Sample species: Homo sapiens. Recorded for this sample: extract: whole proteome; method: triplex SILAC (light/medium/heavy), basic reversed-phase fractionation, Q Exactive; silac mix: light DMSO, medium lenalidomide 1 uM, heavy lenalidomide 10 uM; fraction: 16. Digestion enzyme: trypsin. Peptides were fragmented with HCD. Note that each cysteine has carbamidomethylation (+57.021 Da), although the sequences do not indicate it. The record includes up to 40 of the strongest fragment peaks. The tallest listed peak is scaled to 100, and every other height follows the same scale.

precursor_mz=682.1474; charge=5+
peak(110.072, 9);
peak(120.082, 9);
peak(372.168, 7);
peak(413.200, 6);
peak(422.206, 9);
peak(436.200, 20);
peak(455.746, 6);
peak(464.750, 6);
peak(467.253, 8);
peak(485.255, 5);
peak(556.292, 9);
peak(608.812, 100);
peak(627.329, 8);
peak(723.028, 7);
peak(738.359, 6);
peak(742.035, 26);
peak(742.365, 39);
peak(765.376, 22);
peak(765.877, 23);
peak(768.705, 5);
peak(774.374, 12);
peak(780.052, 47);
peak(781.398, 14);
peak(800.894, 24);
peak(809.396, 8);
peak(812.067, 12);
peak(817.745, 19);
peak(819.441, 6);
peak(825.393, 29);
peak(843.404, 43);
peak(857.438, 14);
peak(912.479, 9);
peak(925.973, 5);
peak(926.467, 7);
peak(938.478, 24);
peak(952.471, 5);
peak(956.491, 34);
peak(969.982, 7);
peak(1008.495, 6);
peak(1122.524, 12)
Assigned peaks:
m/z 436.200: y3 +TCR
m/z 467.253: y7 2+
m/z 608.812: y10 2+ +PAD
m/z 765.376: y13 2+ +PTD
m/z 800.894: y14 2+ +A
m/z 857.438: y15 2+ +L
m/z 925.973: y16 2+ +H
m/z 723.028: y20 3+
m/z 742.035: y21 3+ +G
m/z 780.052: y22 3+ +N
m/z 817.745: y23 3+ +I
m/z 372.168: b3 +FSH
m/z 485.255: b4 +L
m/z 556.292: b5 +A
m/z 627.329: b6 +A
m/z 843.404: b8 +DT
m/z 422.206: b8 2+
m/z 956.491: b9 +I
m/z 413.200: b8-H2O 2+
m/z 938.478: b9-H2O
m/z 110.072: imm H
m/z 120.082: imm F
m/z 742.365: y21 3+ isotope
m/z 765.877: y13 2+ isotope
m/z 926.467: y16 2+ isotope
Putative peptide: FSHLAADTIINGGATSHLAPTDPADRLIDTCR - firm, 99%
Modified residues: only the fixed ones
Calculated mass: 3405.6736 Da
Error: +7.9 ppm
Intensity explained: 79%
Bonds covered: 16 of 31
Protein: Huntingtin-interacting protein 1-related protein (HIP1R, O75146)
Species: Homo sapiens